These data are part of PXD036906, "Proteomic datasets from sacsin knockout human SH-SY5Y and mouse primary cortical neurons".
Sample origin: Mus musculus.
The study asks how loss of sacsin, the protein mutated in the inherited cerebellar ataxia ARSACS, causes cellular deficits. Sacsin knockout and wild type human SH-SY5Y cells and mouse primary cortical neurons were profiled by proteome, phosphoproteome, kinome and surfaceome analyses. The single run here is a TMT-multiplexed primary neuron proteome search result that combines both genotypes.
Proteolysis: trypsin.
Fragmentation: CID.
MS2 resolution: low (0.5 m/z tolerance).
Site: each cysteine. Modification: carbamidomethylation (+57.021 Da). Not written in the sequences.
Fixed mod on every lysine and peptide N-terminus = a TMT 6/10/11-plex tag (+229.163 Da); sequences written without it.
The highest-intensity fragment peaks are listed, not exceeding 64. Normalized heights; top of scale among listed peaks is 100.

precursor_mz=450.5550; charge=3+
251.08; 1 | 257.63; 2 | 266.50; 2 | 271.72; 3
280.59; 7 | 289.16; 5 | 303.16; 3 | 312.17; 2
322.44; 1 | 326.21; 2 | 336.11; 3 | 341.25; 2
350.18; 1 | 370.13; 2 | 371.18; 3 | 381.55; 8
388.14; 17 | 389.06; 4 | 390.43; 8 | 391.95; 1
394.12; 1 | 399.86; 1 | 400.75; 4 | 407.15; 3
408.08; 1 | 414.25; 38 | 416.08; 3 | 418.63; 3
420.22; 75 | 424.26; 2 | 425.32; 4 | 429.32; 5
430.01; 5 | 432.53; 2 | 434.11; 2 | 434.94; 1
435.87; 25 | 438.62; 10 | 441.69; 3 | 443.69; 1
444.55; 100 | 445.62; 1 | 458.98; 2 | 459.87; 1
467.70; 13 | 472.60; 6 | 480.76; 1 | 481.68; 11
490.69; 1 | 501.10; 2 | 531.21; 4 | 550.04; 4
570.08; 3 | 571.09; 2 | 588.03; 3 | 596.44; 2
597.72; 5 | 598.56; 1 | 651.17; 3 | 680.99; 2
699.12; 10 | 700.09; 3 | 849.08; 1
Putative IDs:
1. CCTE(-h2o)SLVNR | 75%
2. CCTES(-h2o)LVNR | 10%
3. other | 15%
Neutral mass: 1348.643 Da
Peak annotations (best match): parent-H2O+++ 444.55, y(3) 388.14, b(6)++ 481.68, y(6) 699.12, b(4)++ 381.55, y(2) 289.16, y(3) isotope 389.06, b(2) 550.04, y(7)++ 400.75, b(7)++ 531.21, b(5)++ 425.32, b(3) 651.17, y(6) isotope 700.09, y(3)-NH3 371.18, y(4) 501.10, y(3)-H2O 370.13